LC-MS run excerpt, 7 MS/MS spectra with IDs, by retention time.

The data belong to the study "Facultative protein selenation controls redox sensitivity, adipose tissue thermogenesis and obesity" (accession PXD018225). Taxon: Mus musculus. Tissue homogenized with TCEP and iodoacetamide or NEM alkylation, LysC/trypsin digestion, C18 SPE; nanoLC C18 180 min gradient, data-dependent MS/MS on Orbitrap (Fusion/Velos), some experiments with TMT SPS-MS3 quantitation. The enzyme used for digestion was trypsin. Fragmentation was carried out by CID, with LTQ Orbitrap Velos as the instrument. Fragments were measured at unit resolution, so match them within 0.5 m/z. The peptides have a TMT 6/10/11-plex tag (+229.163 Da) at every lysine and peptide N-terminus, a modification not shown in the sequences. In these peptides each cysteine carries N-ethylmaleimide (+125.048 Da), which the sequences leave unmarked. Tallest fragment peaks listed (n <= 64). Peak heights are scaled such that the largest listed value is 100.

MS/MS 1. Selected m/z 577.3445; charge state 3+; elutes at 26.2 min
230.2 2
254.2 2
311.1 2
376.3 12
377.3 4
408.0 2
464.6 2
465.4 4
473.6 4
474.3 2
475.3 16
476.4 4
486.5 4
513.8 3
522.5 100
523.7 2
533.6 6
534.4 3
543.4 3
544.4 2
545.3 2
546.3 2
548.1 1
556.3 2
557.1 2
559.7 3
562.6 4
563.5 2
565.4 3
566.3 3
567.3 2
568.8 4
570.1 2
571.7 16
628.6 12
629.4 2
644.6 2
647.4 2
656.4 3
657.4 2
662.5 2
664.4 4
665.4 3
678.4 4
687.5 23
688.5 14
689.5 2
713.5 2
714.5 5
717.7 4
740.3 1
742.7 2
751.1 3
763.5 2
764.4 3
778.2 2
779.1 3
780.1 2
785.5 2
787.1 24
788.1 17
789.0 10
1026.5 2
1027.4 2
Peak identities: 376.3 (y1) | 475.3 (y2) | 687.5 (y4) | 522.5 (b7²⁺) | 628.6 (b9²⁺) | 556.3 (y3-H2O) | 571.7 (precursor-H2O³⁺) | 377.3 (y1 iso1) | 476.4 (y2 iso1) | 688.5 (y4 iso1)
Top candidate: GRWQGNDIVVK
How sure: 99%

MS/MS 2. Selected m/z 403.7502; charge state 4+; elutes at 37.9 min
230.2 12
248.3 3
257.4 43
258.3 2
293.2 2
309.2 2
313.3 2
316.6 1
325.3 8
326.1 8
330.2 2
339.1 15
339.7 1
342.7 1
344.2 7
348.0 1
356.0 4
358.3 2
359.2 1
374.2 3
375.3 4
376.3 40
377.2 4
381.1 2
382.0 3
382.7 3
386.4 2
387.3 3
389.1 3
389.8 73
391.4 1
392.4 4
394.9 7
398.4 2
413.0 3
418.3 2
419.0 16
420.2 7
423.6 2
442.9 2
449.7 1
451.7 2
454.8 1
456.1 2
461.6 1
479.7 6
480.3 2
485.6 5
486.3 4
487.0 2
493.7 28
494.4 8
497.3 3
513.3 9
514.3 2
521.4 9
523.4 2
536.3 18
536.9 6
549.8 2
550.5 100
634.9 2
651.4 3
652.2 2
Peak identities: 376.3 (y1) | 513.3 (y2) | 257.4 (y2²⁺) | 387.3 (y4²⁺) | 344.2 (b1) | 493.7 (b6²⁺) | 550.5 (b7²⁺) | 536.3 (b3-H2O) | 377.2 (y1 iso1) | 514.3 (y2 iso1)
Top candidate: NPLREFLHK
How sure: 99%

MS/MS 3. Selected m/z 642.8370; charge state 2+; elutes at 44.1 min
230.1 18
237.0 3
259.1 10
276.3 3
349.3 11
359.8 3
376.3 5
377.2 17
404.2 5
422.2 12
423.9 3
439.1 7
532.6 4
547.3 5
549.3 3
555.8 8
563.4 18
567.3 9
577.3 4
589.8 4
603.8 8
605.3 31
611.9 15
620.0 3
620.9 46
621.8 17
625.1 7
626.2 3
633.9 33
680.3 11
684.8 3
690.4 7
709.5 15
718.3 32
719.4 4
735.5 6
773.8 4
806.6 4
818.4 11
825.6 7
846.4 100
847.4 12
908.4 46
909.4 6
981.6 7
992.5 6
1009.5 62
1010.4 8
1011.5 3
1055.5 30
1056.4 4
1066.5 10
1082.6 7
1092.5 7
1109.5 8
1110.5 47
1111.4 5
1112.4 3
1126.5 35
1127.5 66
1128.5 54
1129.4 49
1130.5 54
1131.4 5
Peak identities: 276.3 (y2) | 439.1 (y3) | 567.3 (y4) | 680.3 (y5) | 908.4 (y6) | 377.2 (b1) | 605.3 (b2) | 718.3 (b3) | 846.4 (b4) | 1009.5 (b5) | 1110.5 (b6) | 259.1 (y2-NH3) | 422.2 (y3-NH3) | 549.3 (y4-H2O) | 992.5 (b5-NH3) | 1092.5 (b6-H2O) | 349.3 (a1) | 577.3 (a2) | 690.4 (a3) | 818.4 (a4) | 981.6 (a5) | 1082.6 (a6) | 633.9 (precursor-H2O²⁺) | 719.4 (b3 iso1) | 847.4 (b4 iso1) | 909.4 (y6 iso1) | 1010.4 (b5 iso1) | 1111.4 (b6 iso1)
Top candidate: FCLQYTR
How sure: 99%

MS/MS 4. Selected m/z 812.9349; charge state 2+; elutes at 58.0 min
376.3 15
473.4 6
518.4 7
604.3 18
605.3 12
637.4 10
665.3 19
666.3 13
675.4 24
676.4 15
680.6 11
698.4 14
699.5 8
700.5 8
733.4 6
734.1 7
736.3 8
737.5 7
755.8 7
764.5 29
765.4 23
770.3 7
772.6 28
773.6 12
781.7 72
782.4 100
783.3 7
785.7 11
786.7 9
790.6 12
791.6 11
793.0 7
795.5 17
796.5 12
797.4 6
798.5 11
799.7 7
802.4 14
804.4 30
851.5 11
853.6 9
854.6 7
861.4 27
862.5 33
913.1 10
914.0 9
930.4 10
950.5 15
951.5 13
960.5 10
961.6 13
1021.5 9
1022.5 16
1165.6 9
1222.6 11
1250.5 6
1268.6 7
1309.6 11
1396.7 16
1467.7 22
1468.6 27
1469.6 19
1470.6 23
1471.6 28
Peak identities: 604.3 (y2) | 675.4 (y3) | 861.4 (y4) | 960.5 (y5) | 518.4 (b4) | 665.3 (b5) | 764.5 (b6) | 950.5 (b7) | 1021.5 (b8) | 637.4 (a5) | 376.3 (y1 or a2) | 804.4 (precursor-H2O²⁺)
Top candidate: SSGGFVWACK
How sure: 99%

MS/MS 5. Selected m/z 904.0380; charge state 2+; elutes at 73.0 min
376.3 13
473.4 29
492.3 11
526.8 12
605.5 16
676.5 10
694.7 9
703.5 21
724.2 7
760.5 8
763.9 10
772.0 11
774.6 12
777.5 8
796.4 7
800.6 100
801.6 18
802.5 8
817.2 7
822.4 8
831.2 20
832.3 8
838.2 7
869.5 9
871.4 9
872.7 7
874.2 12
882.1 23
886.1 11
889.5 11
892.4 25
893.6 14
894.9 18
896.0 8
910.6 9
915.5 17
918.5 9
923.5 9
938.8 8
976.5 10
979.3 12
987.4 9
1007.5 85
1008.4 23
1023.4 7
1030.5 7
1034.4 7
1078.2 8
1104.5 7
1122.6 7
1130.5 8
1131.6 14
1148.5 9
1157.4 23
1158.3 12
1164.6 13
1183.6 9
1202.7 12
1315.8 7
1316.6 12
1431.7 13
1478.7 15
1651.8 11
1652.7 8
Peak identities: 376.3 (y1) | 703.5 (y4) | 800.6 (y5) | 915.5 (y6) | 1030.5 (y7) | 1131.6 (y8) | 1202.7 (y9) | 1315.8 (y10) | 1478.7 (y11) | 492.3 (b2) | 676.5 (b4) | 777.5 (b5) | 892.4 (b6) | 1007.5 (b7) | 1104.5 (b8) | 1431.7 (b11) | 760.5 (b5-NH3) | 894.9 (precursor-H2O²⁺) | 801.6 (y5 iso1) | 893.6 (b6 iso1) | 1008.4 (b7 iso1)
Top candidate: VYLATDDPTLLK
How sure: 99%

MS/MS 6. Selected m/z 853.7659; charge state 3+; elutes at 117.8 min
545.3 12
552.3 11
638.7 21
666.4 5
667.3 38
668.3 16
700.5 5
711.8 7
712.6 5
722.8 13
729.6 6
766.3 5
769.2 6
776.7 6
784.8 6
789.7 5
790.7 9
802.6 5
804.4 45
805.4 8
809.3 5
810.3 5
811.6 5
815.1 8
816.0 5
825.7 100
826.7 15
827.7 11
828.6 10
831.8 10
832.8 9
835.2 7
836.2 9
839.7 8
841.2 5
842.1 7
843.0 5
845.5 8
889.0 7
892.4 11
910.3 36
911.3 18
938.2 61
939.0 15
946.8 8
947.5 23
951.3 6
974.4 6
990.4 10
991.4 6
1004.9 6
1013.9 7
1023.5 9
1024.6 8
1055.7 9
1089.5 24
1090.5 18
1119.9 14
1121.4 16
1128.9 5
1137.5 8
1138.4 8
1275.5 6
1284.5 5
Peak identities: 552.3 (y4) | 667.3 (y5) | 766.3 (y6) | 910.3 (y8) | 1023.5 (y9) | 1137.5 (y10) | 1284.5 (y11) | 990.4 (b7) | 1089.5 (b8) | 1275.5 (b9) | 825.7 (b12²⁺) | 947.5 (b15²⁺) | 892.4 (y8-H2O) | 938.2 (b15-H2O²⁺) | 668.3 (y5 iso1) | 911.3 (y8 iso1) | 991.4 (b7 iso1) | 1090.5 (b8 iso1)
Top candidate: TPVDGQYVWFNIGSVDTFER
How sure: 99%

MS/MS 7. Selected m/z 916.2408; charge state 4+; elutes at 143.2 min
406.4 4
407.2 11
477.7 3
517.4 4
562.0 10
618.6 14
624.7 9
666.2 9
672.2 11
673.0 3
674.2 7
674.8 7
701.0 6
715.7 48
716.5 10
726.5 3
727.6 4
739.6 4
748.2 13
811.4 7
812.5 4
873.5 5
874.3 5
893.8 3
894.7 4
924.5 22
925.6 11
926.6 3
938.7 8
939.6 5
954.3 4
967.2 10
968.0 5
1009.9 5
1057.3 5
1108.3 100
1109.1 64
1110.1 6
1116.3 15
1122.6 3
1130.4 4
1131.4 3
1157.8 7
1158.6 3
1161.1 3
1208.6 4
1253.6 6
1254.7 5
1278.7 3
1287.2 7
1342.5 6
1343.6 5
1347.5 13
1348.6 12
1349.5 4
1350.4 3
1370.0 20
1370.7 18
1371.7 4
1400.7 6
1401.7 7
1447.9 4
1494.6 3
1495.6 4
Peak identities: 517.4 (y7²⁺) | 1130.4 (y8) | 1342.5 (y10) | 672.2 (y10²⁺) | 938.7 (y16²⁺) | 967.2 (y17²⁺) | 1108.3 (y20²⁺) | 1157.8 (y21²⁺) | 1370.0 (y25²⁺) | 811.4 (b6) | 924.5 (b7) | 1447.9 (b12) | 812.5 (b6 iso1) | 925.6 (b7 iso1) | 1131.4 (y8 iso1) | 1343.6 (y10 iso1)
Top candidate: VEPGQAIPLITVPGQGPPPGGQPDPELLQFCR
How sure: 90%